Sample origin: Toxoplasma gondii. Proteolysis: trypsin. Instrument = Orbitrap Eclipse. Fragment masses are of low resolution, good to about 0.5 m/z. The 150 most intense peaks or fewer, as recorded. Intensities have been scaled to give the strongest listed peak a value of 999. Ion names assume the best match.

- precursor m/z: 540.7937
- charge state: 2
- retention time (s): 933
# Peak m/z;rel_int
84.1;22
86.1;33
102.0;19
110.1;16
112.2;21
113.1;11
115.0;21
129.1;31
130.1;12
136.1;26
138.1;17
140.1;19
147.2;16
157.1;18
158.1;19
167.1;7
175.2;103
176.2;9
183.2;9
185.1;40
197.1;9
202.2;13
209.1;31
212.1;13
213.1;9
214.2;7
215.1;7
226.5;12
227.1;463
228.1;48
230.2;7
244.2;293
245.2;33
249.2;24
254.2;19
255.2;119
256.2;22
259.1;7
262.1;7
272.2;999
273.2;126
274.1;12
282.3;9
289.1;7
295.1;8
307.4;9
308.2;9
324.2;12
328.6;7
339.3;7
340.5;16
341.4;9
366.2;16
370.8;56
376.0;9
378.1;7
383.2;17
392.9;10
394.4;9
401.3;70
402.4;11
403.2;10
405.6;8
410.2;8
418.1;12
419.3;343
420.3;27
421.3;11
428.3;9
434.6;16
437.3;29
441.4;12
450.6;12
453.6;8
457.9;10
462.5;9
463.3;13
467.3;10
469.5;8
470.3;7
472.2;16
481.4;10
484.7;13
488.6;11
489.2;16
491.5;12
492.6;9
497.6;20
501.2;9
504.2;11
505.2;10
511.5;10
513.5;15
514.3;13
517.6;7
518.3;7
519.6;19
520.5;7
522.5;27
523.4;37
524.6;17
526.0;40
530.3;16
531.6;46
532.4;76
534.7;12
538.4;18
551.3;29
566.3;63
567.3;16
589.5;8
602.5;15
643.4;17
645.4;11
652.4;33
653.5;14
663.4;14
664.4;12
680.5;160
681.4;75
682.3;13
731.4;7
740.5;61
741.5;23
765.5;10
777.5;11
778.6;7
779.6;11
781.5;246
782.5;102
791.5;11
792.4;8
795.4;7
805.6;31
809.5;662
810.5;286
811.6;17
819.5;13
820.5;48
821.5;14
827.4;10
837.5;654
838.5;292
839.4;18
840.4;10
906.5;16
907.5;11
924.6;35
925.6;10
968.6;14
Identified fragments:
- y1, 175.2
- y2, 272.2
- y3, 401.3
- y6, 740.5
- y6^2, 370.8
- y7, 837.5
- y7^2, 419.3
- y8^2, 497.6
- b2, 244.2
- b5, 551.3
- b6, 680.5
- b7, 809.5
- y2-17, 255.2
- y7-17, 820.5
- b2-17, 227.1
- a5, 523.4
- a6, 652.4
- a7, 781.5
- imm L/I, 86.1
- y3 isotope, 402.4
- b6 isotope, 681.4
- y6 isotope, 741.5
- b7 isotope, 810.5
- y7-17 isotope, 821.5
- y7 isotope, 838.5
Potential peptides:
1. SRPPLEEPR | 99%
Modified residues: none
Formula: C46H77N15O15
Calculated mass: 1079.5724 Da
Error: +0.5 ppm
Explained intensity: 71%
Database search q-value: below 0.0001
Source protein: Uncharacterized protein (TGME49_234250, S8ETW5)
Position in protein: 1093-1101
Stretches of unproven order: P4-L5